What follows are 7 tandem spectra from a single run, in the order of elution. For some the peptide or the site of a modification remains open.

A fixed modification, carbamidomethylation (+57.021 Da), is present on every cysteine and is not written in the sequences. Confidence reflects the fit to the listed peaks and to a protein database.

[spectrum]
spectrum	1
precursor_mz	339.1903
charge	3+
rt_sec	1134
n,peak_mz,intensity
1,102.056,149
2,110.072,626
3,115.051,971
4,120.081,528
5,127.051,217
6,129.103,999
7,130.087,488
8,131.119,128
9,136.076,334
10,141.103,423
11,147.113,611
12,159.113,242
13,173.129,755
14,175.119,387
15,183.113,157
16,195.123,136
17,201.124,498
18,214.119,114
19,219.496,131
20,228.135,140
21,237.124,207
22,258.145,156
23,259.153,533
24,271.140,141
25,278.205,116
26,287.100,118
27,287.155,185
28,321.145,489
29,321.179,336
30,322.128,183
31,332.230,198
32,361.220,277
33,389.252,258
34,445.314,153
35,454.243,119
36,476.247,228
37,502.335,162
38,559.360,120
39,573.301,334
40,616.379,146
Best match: GGGDLNLK[GG]K
Match probability: 99%
Competing matches: none in contention
Peak annotations:
b2 115.05
y1-H2O 129.10
y1-NH3 130.09
y1 147.11
b4 287.10
y2 389.25
y3 502.34
y4 616.38

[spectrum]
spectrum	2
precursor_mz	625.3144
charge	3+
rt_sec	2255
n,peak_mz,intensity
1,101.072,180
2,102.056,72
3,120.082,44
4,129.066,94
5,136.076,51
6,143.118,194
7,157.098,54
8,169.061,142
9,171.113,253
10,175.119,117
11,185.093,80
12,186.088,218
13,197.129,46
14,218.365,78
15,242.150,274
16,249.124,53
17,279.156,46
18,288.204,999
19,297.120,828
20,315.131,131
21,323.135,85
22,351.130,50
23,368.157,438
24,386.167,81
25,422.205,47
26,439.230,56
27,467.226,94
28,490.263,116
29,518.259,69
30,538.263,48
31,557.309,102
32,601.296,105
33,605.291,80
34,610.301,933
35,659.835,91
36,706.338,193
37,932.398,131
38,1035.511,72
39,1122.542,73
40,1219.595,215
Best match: EGQAVAVPSSK[GG]TDSDIR
Match probability: 99%
Competing matches: none in contention
Peak annotations:
Imm-Q 101.07
a1 102.06
AV-CO internal 143.12
PS-CO internal 157.10
b2-H2O 169.06
AV internal 171.11
y1 175.12
PS internal 185.09
GQ internal 186.09
VP internal 197.13
AVA internal 242.15
y2 288.20
b3-H2O 297.12
b3 315.13
b4-H2O 368.16
b4 386.17
b5-H2O 467.23
y4 490.26
y8++ 518.26
b6-H2O 538.26
y10-H2O++ 601.30
y5 605.29
y10++ 610.30
y11++ 659.84
y6 706.34
y8 1035.51
y9 1122.54
y10 1219.60

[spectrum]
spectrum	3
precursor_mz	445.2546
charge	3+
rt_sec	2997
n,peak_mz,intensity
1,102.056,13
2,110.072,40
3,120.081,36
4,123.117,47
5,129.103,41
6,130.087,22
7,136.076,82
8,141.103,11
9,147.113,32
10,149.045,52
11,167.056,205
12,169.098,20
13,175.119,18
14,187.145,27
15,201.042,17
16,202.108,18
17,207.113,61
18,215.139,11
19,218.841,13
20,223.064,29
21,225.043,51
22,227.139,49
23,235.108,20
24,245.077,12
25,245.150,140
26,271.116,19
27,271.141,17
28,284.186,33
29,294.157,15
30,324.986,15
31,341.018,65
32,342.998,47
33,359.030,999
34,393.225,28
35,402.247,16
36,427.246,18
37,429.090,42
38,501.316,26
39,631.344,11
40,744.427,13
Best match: AYIK[GG]LNQLEK
Match probability: 90%
Competing matches: none in contention
Peak annotations:
Imm-E 102.06
y1-H2O 129.10
y1-NH3 130.09
Imm-Y 136.08
y1 147.11
a2 207.11
b2 235.11
y5 631.34
y6 744.43

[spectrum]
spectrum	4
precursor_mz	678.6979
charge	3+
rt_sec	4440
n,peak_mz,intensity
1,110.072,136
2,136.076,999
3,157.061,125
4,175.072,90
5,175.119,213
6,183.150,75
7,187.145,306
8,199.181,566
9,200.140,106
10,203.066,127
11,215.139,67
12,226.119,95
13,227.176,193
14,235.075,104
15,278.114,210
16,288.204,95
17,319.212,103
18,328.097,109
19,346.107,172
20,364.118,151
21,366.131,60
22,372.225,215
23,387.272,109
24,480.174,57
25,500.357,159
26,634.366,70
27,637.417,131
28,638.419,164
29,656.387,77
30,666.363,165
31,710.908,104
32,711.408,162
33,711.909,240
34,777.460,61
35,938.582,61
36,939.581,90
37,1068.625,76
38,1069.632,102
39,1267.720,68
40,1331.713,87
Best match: LLESM[Oxidation]IPIK[GG]M[Oxidation]VNFPQK
Match probability: 30%
Competing matches: LLESM[Oxidation]IPIKM[Oxidation]VNFPQK[GG], probability 25%
The peaks do not settle the modification site.
Peak annotations (best match):
a2 199.18
b2 227.18
y3 372.23
y10-CH4SO++ 634.37
y10++ 666.36
y10-CH4SO 1267.72
y10 1331.71

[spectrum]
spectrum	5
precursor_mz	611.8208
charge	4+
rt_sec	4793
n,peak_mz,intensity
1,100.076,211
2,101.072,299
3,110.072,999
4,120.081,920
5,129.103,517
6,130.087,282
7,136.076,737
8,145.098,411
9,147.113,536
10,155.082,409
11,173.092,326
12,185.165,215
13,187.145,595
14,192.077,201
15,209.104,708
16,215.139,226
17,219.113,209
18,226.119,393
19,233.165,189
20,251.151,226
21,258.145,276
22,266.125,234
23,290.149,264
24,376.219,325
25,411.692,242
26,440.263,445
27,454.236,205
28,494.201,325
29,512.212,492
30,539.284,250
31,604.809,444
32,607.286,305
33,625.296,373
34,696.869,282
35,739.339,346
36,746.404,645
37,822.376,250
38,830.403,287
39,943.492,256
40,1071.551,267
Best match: AHTDSLNTLVALHQLYQYTQK
Match probability: 99%
Competing matches: none in contention
Peak annotations:
Imm-Q 101.07
Imm-H 110.07
y1-H2O 129.10
y1-NH3 130.09
Imm-Y 136.08
y1 147.11
TL-CO internal 187.15
b2 209.10
TL internal 215.14
LH internal 251.15
y2-NH3 258.15
HQ internal 266.13
y3 376.22
b8-H2O++ 411.69
b5-H2O 494.20
b5 512.21
y4 539.28
y9++ 604.81
b6-H2O 607.29
b6 625.30
y11++ 696.87
b7 739.34
y12++ 746.40
b8-H2O 822.38
y6 830.40
y7 943.49
y8 1071.55

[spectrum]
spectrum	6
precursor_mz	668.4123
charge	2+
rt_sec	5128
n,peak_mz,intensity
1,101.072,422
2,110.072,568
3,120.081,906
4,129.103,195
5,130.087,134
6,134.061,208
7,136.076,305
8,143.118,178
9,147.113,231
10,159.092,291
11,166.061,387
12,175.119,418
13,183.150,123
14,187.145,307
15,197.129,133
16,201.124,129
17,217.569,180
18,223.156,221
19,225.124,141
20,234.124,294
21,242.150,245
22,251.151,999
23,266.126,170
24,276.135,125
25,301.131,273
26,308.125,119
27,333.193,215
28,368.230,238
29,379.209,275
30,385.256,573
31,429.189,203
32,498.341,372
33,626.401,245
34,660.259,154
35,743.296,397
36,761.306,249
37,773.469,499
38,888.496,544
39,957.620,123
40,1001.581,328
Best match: LHQLLALTLWK
Match probability: 90%
Competing matches: none in contention
Peak annotations:
Imm-Q 101.07
Imm-H 110.07
y1-H2O 129.10
y1-NH3 130.09
y1 147.11
Imm-W 159.09
a2 223.16
b2 251.15
y2 333.19
b3 379.21
y8 957.62
Apparently also in the isolation window: YHQCATIQLDFQLPIR (3+, m/z 668.35): y1 175.12, b2 301.13, y3 385.26, b3 429.19, y4 498.34, y5 626.40, b5 660.26, b6 761.31, y6 773.47, y7 888.50, y8 1001.58

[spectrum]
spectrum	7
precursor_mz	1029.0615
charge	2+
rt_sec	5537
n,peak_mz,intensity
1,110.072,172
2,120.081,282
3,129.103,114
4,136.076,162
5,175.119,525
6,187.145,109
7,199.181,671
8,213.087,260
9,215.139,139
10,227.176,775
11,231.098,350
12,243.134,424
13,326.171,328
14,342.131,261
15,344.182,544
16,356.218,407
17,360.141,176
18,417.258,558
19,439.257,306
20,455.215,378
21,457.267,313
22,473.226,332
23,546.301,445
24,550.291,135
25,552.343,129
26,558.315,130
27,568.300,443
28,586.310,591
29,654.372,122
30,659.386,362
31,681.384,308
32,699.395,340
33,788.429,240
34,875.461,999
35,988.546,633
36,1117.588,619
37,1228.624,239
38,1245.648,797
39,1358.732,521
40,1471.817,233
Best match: LLETELLQEISEIEK[GG]R
Match probability: 99%
Competing matches: none in contention
Peak annotations:
y1 175.12
a2 199.18
ET-H2O internal 213.09
LE-CO internal 215.14
b2 227.18
ET internal 231.10
LE internal 243.13
LET-H2O internal 326.17
ETE-H2O internal 342.13
LET internal 344.18
b3 356.22
ETE internal 360.14
y2 417.26
b4-H2O 439.26
b4 457.27
LETE internal 473.23
y3 546.30
y8-H2O++ 550.29
a5 558.32
b5-H2O 568.30
b5 586.31
y4 659.39
b6-H2O 681.38
b6 699.40
y5 788.43
y6 875.46
y7 988.55
y8 1117.59
y9-NH3 1228.62
y9 1245.65
y10 1358.73
y11 1471.82

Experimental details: The sample was prepared from Homo sapiens. Lysis in SDC buffer, reduction/alkylation, trypsin/LysC digestion; basic reversed-phase fractionation into 96 fractions concatenated into pools; K-ε-GG antibody diGly enrichment; nanoLC (50 cm C18) on Q Exactive HF-X, DDA Top12 HCD for library. The sample: strain: U2OS; material: cells; treatment: MG132 (proteasome inhibitor); dose: 10 µM; time: 4 h; medium: DMEM with 10% fetal bovine serum; extract: diGly (K-ε-GG) antibody enrichment; fraction: pool P2. Digestion protease: trypsin. Which fragmentation method? HCD.